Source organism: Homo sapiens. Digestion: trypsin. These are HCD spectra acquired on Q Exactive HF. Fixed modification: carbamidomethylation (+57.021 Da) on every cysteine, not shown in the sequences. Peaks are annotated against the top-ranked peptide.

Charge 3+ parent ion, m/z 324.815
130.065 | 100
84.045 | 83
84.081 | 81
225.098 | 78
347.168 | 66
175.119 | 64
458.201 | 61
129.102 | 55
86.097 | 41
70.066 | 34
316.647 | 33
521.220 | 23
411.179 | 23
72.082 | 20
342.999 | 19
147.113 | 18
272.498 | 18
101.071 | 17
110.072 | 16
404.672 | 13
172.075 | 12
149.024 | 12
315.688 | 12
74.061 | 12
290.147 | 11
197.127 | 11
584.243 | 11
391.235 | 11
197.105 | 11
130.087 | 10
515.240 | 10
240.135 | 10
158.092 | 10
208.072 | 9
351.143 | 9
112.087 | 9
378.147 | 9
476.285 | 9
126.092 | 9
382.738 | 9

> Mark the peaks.
84.045: immonium Q-NH3, 225.098: b2, 347.168: y3, 175.119: y1, 458.201: y4-NH3, 411.179: b3, 101.071: immonium Q, 110.072: immonium H, 290.147: y2, 197.105: a2, 158.092: y1-NH3, 112.087: immonium R-NH3

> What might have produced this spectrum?
SHWSQGDR
Estimated probability: 99%

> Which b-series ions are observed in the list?
b2 and b3.

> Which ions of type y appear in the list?
y1, y2 and y3.

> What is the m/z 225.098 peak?
The ion at m/z 225.098 is b2, corresponding to the first 2 residues (SH), charge 1+.

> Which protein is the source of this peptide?
Isoform 3 of NTF2-related export protein 2 (NXT2, Q9NPJ8-3), residues 6 to 13.